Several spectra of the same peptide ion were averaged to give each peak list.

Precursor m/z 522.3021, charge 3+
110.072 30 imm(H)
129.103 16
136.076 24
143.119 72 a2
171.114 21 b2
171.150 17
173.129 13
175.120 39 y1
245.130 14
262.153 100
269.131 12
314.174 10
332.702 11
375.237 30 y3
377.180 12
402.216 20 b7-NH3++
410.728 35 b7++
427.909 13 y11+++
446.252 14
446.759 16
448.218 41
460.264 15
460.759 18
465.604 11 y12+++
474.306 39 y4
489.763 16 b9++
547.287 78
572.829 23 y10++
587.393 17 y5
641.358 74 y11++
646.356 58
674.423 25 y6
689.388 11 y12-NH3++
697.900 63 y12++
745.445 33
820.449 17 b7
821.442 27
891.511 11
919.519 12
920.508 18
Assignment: GLLHRQDASLVSIR (very high)
Modifications: none | Matched intensity: 49% | Protein match: Thiosulfate sulfurtransferase YnjE (ynjE, P78067) | Residues: 301-314

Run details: Source organism: Escherichia coli. Frag. method: HCD.